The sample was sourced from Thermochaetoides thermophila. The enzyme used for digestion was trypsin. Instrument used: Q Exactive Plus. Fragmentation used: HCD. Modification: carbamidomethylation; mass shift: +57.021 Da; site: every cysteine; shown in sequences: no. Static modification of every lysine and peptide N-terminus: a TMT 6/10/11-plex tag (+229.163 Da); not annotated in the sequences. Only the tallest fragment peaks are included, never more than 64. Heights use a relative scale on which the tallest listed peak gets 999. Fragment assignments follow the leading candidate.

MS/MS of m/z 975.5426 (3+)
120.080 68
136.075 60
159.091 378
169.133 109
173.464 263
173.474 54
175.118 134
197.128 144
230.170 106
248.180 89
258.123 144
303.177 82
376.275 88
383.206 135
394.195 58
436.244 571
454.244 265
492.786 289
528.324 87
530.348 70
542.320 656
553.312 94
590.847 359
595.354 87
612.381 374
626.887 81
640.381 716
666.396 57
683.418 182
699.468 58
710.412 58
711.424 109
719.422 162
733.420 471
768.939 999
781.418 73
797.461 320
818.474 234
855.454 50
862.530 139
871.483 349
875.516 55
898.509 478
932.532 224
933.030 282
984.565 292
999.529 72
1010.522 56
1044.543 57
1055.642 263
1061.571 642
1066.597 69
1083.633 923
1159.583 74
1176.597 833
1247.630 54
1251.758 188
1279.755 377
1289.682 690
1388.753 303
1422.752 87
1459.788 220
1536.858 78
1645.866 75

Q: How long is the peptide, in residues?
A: Length: 23 residues.

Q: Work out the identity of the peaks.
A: 175.118 = y1 +R, 303.177 = y2 +Q, 612.381 = y5 +PLV, 683.418 = y6 +A, 797.461 = y7 +N, 898.509 = y8 +T, 1061.571 = y9 +Y, 1176.597 = y10 +D, 1289.682 = y11 +L, 1388.753 = y12 +V, 1459.788 = y13 +A, 1645.866 = y14 +W, 871.483 = b5, 436.244 = b5²⁺, 984.565 = b6 +L, 492.786 = b6²⁺, 1083.633 = b7 +V, 542.320 = b7²⁺, 590.847 = b8²⁺ +P, 1279.755 = b9 +V, 640.381 = b9²⁺, 733.420 = b10²⁺ +W, 1536.858 = b11 +A, 768.939 = b11²⁺, 818.474 = b12²⁺ +V, 932.532 = b14²⁺ +LD, 595.354 = y5-NH3, 666.396 = y6-NH3, 1044.543 = y9-NH3, 1055.642 = a7, 1251.758 = a9, 169.133 = internal VP-CO, 197.128 = internal VP, 258.123 = internal WA, 383.206 = internal PVW, 454.244 = internal PVWA, 553.312 = internal PVWAV, 136.075 = imm. Y, 159.091 = imm. W, 230.170 = intact tag, 933.030 = b14²⁺ 13C

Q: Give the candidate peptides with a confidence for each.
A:
1. RQLEDLVPVWAVLDYTNAPLVQR (confident, 99%)

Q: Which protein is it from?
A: Acetolactate synthase small subunit-like protein (CTHT_0008710, G0S046, Chaetomium thermophilum), residues 147 to 169.

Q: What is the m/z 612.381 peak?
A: The peak at m/z 612.381 is assigned to y5, which represents the last 5 residues (PLVQR), charge 1+.

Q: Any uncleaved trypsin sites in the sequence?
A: 1, C-terminal to R1.

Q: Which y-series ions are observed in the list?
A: y1, y2, y5, y6, y7, y8, y9, y10, y11, y12, y13 and y14.